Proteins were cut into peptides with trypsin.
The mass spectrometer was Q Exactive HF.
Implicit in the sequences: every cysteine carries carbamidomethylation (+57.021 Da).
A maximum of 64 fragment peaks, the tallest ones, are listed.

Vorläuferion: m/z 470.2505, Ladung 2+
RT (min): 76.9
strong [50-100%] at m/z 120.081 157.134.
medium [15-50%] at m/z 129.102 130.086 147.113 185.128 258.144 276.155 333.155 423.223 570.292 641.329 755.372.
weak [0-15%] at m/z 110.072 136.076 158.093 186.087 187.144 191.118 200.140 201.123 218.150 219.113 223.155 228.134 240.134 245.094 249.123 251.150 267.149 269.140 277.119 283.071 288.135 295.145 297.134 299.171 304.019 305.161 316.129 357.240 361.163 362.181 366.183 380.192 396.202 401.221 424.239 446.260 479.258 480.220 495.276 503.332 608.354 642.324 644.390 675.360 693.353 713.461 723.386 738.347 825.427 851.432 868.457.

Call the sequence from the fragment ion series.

The 2+ precursor ion, m/z 470.2505, has neutral mass 938.486 Da.

y ladder as read from the C-terminus, with water plus a proton (19.018) as the base:
y1 147.113: +128.095 = K
y2 276.155: +129.042 = E
y3 423.223: +147.068 = F
y4 570.292: +147.069 = F
y5 641.329: +71.037 = A
y6 755.372: +114.043 = N
y7 868.457: +113.085 = L/I
Taking the last y ion from MH+ leaves 71.04 = A

b-ion series, N-terminus onward, starting at 1.007 (a proton):
b2 185.128: +184.121 = a mass that would fit A + L/I
b3 299.171: +114.043 = N

The spectrum matches ALNAFFEK, whose calculated mass is 938.486 Da. Caveat: nothing in these steps tells L from I.

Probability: 99%
Fragment matches:
y1 147.113
y2 276.155
y3 423.223
y4 570.292
y5 641.329
y6 755.372
y7 868.457
b2 185.128
b3 299.171
y1-H2O 129.102
y1-NH3 130.086
y2-H2O 258.144
y6-NH3 738.347
y7-NH3 851.432
a2 157.134
int(NA-CO) 158.093
int(NA) 186.087
int(AF-CO) 191.118
int(LN-CO) 200.140
int(AF) 219.113
int(LN) 228.134
int(FE-CO) 249.123
int(FF-CO) 267.149
int(FE) 277.119
int(FF) 295.145
int(NAF) 333.155
int(AFF) 366.183
imm(F) 120.081